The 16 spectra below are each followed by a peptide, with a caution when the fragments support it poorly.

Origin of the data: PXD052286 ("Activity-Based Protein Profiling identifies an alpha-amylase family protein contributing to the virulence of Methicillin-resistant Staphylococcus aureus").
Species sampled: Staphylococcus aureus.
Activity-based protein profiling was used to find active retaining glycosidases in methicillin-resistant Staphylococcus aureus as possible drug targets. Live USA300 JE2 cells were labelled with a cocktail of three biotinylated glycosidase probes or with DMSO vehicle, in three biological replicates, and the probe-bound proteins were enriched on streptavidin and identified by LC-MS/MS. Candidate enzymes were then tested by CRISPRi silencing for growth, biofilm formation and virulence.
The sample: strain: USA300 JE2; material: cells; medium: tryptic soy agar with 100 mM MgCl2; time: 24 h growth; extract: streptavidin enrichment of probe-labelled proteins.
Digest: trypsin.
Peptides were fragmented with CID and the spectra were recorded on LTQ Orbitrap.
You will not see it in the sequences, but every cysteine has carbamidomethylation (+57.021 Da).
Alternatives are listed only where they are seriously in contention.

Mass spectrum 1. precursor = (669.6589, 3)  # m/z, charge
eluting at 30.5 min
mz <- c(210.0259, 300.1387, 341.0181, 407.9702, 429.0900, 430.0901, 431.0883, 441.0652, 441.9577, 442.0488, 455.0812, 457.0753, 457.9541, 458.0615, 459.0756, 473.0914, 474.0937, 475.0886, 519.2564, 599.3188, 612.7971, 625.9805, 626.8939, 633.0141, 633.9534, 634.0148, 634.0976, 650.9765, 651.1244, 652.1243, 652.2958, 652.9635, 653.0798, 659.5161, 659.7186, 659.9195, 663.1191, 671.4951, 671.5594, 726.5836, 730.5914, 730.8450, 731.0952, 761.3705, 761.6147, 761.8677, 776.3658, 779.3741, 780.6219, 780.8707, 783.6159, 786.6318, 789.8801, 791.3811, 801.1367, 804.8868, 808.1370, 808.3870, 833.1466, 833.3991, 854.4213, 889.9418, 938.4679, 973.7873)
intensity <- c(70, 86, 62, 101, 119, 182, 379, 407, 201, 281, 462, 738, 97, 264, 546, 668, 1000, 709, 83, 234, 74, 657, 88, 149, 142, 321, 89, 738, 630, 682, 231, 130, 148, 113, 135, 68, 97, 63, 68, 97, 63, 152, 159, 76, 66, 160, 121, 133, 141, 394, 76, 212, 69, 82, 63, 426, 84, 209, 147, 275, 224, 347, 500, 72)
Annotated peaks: 519.2564 y9++, 761.3705 y13++, 804.8868 y14++ +S, 854.4213 y15++ +V, 889.9418 y16++ +A, 938.4679 y17++ +P, 625.9805 y17+++, 300.1387 b3 +MPA
Peptide: MPAVSNIQEDHYFGAISK (0.90)
Theoretical neutral mass: 2005.9568 Da
Cleavages seen: 6 of 17
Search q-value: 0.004
Measured neutral mass: 2005.955 Da
Residues the ladder does not order: N6-E9, D10-K18

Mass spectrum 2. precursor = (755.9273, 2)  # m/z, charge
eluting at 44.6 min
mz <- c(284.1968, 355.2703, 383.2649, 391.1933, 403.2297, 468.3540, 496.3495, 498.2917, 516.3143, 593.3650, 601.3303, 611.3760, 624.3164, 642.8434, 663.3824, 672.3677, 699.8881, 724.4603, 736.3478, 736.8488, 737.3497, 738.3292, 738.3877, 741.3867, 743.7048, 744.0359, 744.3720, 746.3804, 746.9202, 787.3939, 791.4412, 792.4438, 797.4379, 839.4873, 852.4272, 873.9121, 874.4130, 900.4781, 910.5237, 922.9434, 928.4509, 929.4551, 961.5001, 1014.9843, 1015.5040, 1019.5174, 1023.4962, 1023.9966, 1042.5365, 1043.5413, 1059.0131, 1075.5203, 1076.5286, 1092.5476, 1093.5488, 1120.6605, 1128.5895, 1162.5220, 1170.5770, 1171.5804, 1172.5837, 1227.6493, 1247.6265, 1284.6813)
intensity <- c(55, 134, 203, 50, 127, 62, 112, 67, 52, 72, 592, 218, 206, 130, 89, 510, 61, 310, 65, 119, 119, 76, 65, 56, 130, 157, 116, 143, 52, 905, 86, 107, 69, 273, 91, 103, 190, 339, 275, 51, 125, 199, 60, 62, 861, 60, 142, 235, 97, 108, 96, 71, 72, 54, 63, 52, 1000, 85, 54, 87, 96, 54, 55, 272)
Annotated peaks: 391.1933 y3 +TDR, 601.3303 y5 +PI, 672.3677 y6 +A, 787.3939 y7 +D, 900.4781 y8 +I, 1015.5040 y9 +D, 1128.5895 y10 +L, 1227.6493 y11 +V, 1284.6813 y12 +G, 642.8434 y12++, 284.1968 b3 +IIG, 383.2649 b4 +V, 496.3495 b5 +L, 611.3760 b6 +D, 724.4603 b7 +I, 839.4873 b8 +D, 910.5237 b9 +A, 1120.6605 b11 +PI, 593.3650 b6-H2O, 355.2703 a4, 468.3540 a5, 746.9202 precursor-H2O++
Peptide: IIGVLDIDAPITDR (0.99)
Theoretical neutral mass: 1509.8403 Da
Cleavages seen: 9 of 13
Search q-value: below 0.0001
Measured neutral mass: 1509.840 Da
Residues the ladder does not order: P10-I11, T12-R14

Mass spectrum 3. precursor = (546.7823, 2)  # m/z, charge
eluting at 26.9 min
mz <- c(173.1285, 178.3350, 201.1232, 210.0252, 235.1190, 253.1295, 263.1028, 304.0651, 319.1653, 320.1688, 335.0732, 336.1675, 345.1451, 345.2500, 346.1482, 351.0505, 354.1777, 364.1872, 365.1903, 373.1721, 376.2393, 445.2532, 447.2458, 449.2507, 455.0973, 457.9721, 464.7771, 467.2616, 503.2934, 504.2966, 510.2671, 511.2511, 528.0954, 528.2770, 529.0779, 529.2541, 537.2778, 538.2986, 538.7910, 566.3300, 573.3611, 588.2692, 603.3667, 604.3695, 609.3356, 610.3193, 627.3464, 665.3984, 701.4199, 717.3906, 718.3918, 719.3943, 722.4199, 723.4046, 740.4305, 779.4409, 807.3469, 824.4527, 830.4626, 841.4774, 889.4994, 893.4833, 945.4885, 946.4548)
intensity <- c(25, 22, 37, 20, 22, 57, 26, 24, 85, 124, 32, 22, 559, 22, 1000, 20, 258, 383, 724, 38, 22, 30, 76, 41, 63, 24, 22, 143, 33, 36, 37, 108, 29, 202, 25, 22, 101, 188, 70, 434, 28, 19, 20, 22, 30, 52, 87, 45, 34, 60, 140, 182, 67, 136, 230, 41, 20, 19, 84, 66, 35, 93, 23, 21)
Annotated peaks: 345.2500 y3 +VVK, 573.3611 y5 +DI, 701.4199 y6 +Q, 830.4626 y7 +E, 945.4885 y8 +D, 263.1028 b2 +FD, 946.4548 b8
Peptide: FDEQDIVVK (0.90)
Theoretical neutral mass: 1091.5499 Da
Cleavages seen: 6 of 8
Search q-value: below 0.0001
Measured neutral mass: 1091.550 Da
Residues the ladder does not order: D5-I6

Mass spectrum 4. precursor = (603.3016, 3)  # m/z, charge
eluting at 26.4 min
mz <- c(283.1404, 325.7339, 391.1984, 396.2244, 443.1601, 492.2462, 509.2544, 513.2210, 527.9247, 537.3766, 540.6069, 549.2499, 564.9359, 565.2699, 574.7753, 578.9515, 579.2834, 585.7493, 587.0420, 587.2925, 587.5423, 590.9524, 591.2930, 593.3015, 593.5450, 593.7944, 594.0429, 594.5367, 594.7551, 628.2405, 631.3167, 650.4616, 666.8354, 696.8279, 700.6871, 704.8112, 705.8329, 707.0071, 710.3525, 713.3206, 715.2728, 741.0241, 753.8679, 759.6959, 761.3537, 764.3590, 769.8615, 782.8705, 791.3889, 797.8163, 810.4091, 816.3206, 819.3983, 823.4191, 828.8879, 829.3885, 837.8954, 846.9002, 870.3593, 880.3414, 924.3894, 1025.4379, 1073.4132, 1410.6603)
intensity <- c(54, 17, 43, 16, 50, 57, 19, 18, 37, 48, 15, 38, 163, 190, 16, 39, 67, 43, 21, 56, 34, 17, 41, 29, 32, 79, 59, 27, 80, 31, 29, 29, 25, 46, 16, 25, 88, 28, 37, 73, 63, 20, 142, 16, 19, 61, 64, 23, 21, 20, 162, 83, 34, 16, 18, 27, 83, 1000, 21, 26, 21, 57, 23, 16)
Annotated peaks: 823.4191 y7, 509.2544 y9++ +GH, 574.7753 y10++ +M, 631.3167 y11++ +I, 666.8354 y12++ +A, 710.3525 y13++ +S, 753.8679 y14++ +S, 810.4091 y15++ +L, 540.6069 y15+++
Peptide: STLSSAIMGHPSYEVTK (0.90)
Theoretical neutral mass: 1806.8822 Da
Cleavages seen: 8 of 16
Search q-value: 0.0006
Measured neutral mass: 1806.883 Da
Residues the ladder does not order: S1-T2, G9-H10, P11-K17

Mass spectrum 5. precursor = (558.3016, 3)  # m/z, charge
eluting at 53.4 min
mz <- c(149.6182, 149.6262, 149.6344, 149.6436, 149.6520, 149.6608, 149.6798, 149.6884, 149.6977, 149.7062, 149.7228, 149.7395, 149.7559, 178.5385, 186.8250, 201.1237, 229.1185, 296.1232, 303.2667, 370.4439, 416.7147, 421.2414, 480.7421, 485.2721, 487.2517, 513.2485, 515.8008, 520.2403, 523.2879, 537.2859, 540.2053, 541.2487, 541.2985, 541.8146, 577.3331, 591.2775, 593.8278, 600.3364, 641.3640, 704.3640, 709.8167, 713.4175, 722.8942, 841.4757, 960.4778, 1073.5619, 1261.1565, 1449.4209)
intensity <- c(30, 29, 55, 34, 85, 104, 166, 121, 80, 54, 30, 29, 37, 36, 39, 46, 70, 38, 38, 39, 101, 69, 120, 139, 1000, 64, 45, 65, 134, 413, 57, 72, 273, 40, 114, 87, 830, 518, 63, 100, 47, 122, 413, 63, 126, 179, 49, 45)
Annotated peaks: 487.2517 y4, 600.3364 y5 +I, 713.4175 y6 +L, 841.4757 y7 +Q, 421.2414 y7++, 485.2721 y8++ +Q, 541.8146 y9++ +L, 577.3331 y10++ +A, 641.3640 y11++ +Q, 722.8942 y12++ +Y, 229.1185 b2 +DI, 520.2403 b4 +YQ, 591.2775 b5 +A, 704.3640 b6 +L, 960.4778 b8 +QQ, 1073.5619 b9 +L, 201.1237 a2
Peptide: DIYQALQQLIPNEK (0.99)
Theoretical neutral mass: 1671.8832 Da
Cleavages seen: 9 of 13
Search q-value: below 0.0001
Measured neutral mass: 1671.883 Da
Residues the ladder does not order: D1-I2, P11-K14

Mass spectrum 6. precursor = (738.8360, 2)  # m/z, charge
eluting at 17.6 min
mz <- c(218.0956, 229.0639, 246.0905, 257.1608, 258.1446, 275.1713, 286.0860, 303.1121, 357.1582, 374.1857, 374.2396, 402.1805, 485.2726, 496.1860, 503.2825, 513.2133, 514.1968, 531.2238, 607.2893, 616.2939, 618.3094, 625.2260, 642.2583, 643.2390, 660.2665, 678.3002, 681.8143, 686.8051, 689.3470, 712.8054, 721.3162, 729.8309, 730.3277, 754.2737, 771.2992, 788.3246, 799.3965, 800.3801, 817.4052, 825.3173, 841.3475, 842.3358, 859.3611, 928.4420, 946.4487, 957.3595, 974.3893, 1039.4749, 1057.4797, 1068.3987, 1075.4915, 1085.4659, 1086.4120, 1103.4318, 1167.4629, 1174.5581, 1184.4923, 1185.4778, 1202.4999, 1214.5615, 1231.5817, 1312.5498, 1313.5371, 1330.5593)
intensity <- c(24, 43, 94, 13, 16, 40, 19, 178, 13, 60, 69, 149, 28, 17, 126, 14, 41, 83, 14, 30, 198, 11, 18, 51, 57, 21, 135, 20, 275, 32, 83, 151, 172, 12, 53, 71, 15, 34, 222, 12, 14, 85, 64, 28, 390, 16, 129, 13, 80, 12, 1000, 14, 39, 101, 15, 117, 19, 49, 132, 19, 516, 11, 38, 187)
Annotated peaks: 275.1713 y2 +QK, 374.2396 y3 +V, 503.2825 y4 +E, 618.3094 y5 +D, 689.3470 y6 +A, 817.4052 y7 +Q, 946.4487 y8 +E, 1075.4915 y9 +E, 1174.5581 y10 +V, 1231.5817 y11 +G, 616.2939 y11++, 681.8143 y12++ +M, 246.0905 b2 +NM, 303.1121 b3 +G, 402.1805 b4 +V, 531.2238 b5 +E, 660.2665 b6 +E, 788.3246 b7 +Q, 859.3611 b8 +A, 974.3893 b9 +D, 1103.4318 b10 +E, 1202.4999 b11 +V, 1330.5593 b12 +Q, 257.1608 y2-H2O, 258.1446 y2-NH3, 485.2726 y4-H2O, 799.3965 y7-H2O, 800.3801 y7-NH3, 928.4420 y8-H2O, 1057.4797 y9-H2O, 1214.5615 y11-NH3, 607.2893 y11-H2O++, 229.0639 b2-NH3, 286.0860 b3-NH3, 513.2133 b5-H2O, 514.1968 b5-NH3, 642.2583 b6-H2O, 643.2390 b6-NH3, 771.2992 b7-NH3, 841.3475 b8-H2O, 842.3358 b8-NH3, 957.3595 b9-NH3, 1086.4120 b10-NH3, 1184.4923 b11-H2O, 1185.4778 b11-NH3, 1312.5498 b12-H2O, 1313.5371 b12-NH3, 218.0956 a2, 374.1857 a4, 729.8309 precursor-H2O++, 730.3277 precursor-NH3++
Peptide: NMGVEEQADEVQK (0.99)
Theoretical neutral mass: 1475.6562 Da
Cleavages seen: 12 of 12
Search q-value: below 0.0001
Measured neutral mass: 1475.657 Da
Residues the ladder does not order: none

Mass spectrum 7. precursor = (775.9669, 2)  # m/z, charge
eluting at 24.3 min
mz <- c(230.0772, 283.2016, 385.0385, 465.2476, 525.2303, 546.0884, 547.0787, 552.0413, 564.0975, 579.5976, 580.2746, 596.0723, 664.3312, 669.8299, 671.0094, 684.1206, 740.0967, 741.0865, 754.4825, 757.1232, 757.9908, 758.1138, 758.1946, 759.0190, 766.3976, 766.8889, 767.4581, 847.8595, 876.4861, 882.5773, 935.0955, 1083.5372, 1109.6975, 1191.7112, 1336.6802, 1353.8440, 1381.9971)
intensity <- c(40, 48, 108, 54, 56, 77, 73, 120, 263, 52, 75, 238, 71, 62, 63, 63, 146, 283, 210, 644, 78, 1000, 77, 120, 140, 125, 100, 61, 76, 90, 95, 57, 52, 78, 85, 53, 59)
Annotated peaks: 754.4825 y7, 882.5773 y8 +K, 1109.6975 y10 +NL, 1191.7112 b11, 876.4861 b8-H2O, 767.4581 precursor-NH3++
Peptide: ALEQNLKPVVVVNK (0.90)
Theoretical neutral mass: 1549.9192 Da
Cleavages seen: 4 of 13
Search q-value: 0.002
Measured neutral mass: 1549.919 Da
Residues the ladder does not order: A1-Q4, N5-L6, P8-V11, V12-K14

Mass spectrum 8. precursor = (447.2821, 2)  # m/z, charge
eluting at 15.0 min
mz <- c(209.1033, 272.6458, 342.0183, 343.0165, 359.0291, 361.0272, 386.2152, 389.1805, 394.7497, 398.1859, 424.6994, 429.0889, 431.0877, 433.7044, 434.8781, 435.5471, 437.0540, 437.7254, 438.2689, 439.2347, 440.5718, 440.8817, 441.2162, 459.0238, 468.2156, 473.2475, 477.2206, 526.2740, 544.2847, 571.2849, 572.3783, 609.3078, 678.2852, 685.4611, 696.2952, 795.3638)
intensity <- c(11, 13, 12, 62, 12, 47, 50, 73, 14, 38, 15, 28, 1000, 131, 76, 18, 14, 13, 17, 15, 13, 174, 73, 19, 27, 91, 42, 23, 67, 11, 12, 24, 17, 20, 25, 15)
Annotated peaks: 572.3783 y6, 685.4611 y7 +I, 209.1033 b2 +HA, 438.2689 precursor-H2O++
Peptide: HAIILAAGK (0.90)
Theoretical neutral mass: 892.5494 Da
Cleavages seen: 2 of 8
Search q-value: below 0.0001
Measured neutral mass: 892.550 Da
Residues the ladder does not order: H1-A2, I4-K9

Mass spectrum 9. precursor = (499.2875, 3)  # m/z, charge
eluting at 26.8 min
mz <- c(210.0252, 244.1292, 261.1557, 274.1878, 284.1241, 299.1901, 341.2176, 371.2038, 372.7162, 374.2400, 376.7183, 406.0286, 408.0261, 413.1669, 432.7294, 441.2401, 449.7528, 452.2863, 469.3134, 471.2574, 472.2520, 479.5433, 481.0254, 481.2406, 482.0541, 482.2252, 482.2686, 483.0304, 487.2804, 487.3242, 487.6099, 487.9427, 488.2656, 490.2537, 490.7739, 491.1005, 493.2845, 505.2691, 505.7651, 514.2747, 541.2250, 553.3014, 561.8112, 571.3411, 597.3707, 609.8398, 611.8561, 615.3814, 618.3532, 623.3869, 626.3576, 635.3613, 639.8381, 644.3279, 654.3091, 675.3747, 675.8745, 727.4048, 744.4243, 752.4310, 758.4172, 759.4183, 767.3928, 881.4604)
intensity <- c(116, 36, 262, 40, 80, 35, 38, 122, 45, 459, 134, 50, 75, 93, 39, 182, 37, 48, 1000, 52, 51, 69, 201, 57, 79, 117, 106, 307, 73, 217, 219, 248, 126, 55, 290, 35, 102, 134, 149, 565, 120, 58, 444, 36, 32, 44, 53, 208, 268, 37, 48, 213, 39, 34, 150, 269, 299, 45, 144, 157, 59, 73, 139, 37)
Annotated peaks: 261.1557 y2 +NK, 374.2400 y3 +I, 487.3242 y4 +L, 615.3814 y5 +Q, 744.4243 y6 +E, 372.7162 y6++, 514.2747 y9++ +PGE, 469.3134 b4, 623.3869 b6 +PG, 752.4310 b7 +E, 376.7183 b7++, 441.2401 b8++ +E, 505.2691 b9++ +Q, 561.8112 b10++ +L, 618.3532 b11++ +I, 675.3747 b12++ +N, 244.1292 y2-NH3, 727.4048 y6-NH3, 505.7651 y9-NH3++, 452.2863 b4-NH3, 432.7294 b8-NH3++, 553.3014 b10-NH3++, 609.8398 b11-NH3++, 493.2845 precursor-H2O+++, 284.1241 PGE internal, 341.2176 LNI internal, 413.1669 PGEE internal, 541.2250 PGEEQ internal, 654.3091 PGEEQL internal, 675.8745 b12++ isotope
Peptide: KLNIPGEEQLINK (0.99)
Theoretical neutral mass: 1494.8406 Da
Cleavages seen: 8 of 12
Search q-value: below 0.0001
Measured neutral mass: 1494.841 Da
Residues the ladder does not order: K1-I4, P5-G6

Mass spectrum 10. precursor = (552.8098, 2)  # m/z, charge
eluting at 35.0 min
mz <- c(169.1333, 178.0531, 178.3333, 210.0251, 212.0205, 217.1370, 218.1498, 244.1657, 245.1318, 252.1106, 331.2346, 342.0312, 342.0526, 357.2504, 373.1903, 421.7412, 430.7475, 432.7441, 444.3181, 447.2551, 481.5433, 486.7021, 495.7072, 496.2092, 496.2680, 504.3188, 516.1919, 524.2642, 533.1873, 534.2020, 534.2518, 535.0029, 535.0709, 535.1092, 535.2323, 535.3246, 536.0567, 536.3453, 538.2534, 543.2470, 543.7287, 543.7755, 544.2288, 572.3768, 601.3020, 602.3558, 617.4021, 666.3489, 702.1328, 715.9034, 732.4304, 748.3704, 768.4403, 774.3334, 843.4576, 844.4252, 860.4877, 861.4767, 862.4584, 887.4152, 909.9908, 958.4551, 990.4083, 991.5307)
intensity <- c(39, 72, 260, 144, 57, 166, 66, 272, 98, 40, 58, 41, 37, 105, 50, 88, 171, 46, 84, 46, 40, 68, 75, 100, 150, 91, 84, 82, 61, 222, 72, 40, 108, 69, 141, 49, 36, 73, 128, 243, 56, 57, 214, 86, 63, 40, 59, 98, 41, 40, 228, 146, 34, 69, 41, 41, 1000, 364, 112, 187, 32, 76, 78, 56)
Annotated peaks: 244.1657 y2 +PK, 357.2504 y3 +I, 504.3188 y4 +F, 617.4021 y5 +I, 732.4304 y6 +D, 860.4877 y7 +Q, 430.7475 y7++, 991.5307 y8 +M, 496.2680 y8++, 245.1318 b2 +IM, 373.1903 b3 +Q, 601.3020 b5 +DI, 748.3704 b6 +F, 421.7412 y7-H2O++, 844.4252 b7-NH3, 217.1370 a2
Peptide: IMQDIFIPK (0.99)
Theoretical neutral mass: 1103.6049 Da
Cleavages seen: 7 of 8
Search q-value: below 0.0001
Measured neutral mass: 1103.605 Da
Residues the ladder does not order: P8-K9

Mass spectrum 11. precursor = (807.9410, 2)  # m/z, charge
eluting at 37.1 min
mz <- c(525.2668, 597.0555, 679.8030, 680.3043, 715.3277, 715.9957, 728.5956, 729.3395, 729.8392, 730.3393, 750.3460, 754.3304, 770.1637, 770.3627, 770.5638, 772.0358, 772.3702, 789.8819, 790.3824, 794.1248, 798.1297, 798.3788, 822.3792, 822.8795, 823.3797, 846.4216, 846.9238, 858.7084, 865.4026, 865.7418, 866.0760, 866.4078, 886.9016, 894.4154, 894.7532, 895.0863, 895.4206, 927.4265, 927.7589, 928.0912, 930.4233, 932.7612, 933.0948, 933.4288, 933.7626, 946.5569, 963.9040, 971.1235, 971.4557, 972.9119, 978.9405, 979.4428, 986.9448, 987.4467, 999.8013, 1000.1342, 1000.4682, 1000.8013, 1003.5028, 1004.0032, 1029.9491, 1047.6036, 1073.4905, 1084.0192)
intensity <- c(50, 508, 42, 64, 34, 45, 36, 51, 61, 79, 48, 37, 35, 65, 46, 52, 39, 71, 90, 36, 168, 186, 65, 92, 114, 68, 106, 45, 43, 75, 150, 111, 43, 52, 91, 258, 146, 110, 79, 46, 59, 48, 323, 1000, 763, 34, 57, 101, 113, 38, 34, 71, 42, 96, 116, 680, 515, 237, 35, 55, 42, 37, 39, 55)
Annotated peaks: 946.5569 y10, 1047.6036 y11 +T, 971.4557 b10
Peptide: YLSGFTGTSGALIISK (0.60) / something unlisted (0.40)
Measured neutral mass: 1613.867 Da

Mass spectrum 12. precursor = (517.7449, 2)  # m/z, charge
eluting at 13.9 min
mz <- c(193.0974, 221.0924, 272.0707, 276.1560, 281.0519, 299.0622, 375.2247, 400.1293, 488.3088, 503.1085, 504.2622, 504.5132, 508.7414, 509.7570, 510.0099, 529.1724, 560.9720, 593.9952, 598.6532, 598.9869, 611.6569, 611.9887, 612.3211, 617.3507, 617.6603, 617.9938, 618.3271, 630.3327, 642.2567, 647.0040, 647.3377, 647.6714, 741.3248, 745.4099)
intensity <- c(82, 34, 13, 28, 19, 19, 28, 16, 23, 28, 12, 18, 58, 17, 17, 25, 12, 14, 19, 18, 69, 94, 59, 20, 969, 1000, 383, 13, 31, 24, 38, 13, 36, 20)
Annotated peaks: 276.1560 y2 +EK, 375.2247 y3 +V, 488.3088 y4 +L, 617.3507 y5 +E, 745.4099 y6 +Q, 272.0707 b2-H2O, 400.1293 b3-H2O, 529.1724 b4-H2O, 642.2567 b5-H2O, 741.3248 b6-H2O, 508.7414 precursor-H2O++
Peptide: ECQELVEK (0.90)
Theoretical neutral mass: 1033.4750 Da
Cleavages seen: 5 of 7
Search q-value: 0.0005
Measured neutral mass: 1033.475 Da
Residues the ladder does not order: E1-C2, E7-K8

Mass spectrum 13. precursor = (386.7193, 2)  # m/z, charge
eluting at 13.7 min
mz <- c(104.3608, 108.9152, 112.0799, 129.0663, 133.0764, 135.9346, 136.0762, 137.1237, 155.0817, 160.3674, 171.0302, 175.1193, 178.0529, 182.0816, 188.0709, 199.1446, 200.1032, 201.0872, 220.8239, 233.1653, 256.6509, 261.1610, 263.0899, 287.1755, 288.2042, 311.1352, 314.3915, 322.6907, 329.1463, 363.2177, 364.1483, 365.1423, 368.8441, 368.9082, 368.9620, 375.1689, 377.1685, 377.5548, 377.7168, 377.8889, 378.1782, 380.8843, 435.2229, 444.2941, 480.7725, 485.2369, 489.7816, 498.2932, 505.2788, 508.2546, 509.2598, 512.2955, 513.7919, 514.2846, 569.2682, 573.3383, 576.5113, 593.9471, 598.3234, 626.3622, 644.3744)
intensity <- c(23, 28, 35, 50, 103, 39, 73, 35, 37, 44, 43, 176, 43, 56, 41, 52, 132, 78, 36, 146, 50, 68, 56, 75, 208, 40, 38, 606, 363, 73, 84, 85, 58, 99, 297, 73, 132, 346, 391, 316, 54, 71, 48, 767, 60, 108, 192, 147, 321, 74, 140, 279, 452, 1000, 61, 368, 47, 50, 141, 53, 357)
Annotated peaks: 175.1193 y1 +R, 288.2042 y2 +I, 444.2941 y4 +GV, 573.3383 y5 +E, 287.1755 y5++, 644.3744 y6 +A, 322.6907 y6++, 129.0663 b2 +GA, 200.1032 b3 +A, 329.1463 b4 +E, 485.2369 b6 +GV, 598.3234 b7 +I, 626.3622 y6-H2O, 311.1352 b4-H2O, 377.7168 precursor-H2O++, 201.0872 AE internal
Peptide: GAAEGVIR (0.95)
Theoretical neutral mass: 771.4239 Da
Cleavages seen: 5 of 7
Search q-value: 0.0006
Measured neutral mass: 771.424 Da
Residues the ladder does not order: G1-A2, G5-V6

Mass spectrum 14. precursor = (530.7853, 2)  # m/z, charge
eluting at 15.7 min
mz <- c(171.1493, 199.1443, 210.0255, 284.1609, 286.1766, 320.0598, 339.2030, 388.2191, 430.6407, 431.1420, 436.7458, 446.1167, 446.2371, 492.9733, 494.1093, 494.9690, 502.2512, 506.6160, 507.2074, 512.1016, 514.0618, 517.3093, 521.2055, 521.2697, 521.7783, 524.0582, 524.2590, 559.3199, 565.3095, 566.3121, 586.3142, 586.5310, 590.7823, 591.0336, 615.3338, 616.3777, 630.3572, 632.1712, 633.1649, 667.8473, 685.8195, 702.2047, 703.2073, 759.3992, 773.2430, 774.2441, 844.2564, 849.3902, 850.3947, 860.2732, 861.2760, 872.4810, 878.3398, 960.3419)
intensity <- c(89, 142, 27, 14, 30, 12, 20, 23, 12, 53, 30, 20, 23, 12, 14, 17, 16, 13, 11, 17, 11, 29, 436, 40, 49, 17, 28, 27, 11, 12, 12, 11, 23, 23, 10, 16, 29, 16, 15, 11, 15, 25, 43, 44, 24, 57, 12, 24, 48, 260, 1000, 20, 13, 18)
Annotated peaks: 446.2371 y4, 559.3199 y5 +I, 630.3572 y6 +A, 759.3992 y7 +E, 872.4810 y8 +I, 436.7458 y8++, 502.2512 b5, 615.3338 b6 +I, 284.1609 b3-H2O, 521.7783 precursor-H2O++
Peptide: STIEAINNAK (0.90)
Theoretical neutral mass: 1059.5560 Da
Cleavages seen: 5 of 9
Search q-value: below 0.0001
Measured neutral mass: 1059.556 Da
Residues the ladder does not order: S1-T2, N7-K10

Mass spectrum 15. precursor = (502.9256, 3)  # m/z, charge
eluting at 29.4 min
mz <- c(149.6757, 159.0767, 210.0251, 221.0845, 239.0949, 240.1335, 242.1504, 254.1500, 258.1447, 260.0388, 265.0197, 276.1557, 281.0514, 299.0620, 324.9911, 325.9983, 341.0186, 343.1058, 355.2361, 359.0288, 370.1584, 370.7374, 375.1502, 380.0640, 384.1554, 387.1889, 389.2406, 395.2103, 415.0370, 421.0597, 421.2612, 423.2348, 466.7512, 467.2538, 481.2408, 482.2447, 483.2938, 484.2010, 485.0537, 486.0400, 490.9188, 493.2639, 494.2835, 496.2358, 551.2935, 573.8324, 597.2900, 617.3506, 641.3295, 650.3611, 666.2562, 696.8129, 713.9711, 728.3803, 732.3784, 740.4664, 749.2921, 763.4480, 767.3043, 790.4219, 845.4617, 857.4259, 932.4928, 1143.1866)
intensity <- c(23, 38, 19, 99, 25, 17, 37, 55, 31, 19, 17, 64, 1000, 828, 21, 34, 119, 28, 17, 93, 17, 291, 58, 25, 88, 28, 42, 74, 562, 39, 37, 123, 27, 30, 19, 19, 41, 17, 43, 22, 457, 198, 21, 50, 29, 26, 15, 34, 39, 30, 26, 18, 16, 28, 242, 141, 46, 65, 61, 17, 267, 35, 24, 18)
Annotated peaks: 740.4664 y7, 370.7374 y7++, 421.2612 y8++ +T, 573.8324 y11++ +YAA, 666.2562 b6, 767.3043 b7 +T, 483.2938 y10-H2O++, 343.1058 b3-H2O, 749.2921 b7-H2O
Peptide: EACYAATPAIQLAK (0.60) / something unlisted (0.40)
Measured neutral mass: 1505.755 Da

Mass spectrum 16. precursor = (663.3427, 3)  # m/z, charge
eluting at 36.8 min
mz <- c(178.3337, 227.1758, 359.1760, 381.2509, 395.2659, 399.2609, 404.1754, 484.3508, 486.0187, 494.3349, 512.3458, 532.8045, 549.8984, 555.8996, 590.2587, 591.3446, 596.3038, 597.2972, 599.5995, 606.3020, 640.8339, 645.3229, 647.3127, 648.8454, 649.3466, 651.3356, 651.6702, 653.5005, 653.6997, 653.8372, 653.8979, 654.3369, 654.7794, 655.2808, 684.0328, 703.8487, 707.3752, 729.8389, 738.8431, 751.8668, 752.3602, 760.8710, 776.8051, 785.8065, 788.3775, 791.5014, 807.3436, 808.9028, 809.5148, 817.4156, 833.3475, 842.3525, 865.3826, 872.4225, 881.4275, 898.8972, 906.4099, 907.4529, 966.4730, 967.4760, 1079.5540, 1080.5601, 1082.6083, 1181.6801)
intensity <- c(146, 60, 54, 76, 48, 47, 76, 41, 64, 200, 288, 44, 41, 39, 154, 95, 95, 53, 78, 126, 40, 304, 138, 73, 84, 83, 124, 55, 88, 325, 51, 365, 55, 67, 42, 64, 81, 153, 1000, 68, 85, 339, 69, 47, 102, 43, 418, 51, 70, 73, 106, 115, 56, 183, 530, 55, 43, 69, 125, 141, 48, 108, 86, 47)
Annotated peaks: 647.3127 y5, 807.3436 y6 +C, 404.1754 y6++, 906.4099 y7 +V, 590.2587 y10++ +DTG, 738.8431 y13++ +PSI, 788.3775 y14++ +V, 881.4275 y16++ +SV, 227.1758 b2 +LI, 512.3458 b5 +SVV, 809.5148 b8 +PSI, 1082.6083 b11 +DTG, 1181.6801 b12 +V, 729.8389 y13-H2O++, 872.4225 y16-H2O++, 395.2659 b4-H2O, 494.3349 b5-H2O, 791.5014 b8-H2O, 484.3508 a5, 399.2609 ISVV internal
Peptide: LISVVPSIDTGVCDQQTR (0.90)
Theoretical neutral mass: 1987.0044 Da
Cleavages seen: 7 of 17
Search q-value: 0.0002
Measured neutral mass: 1987.006 Da
Residues the ladder does not order: S3-V4, P6-I8, D9-G11, D14-R18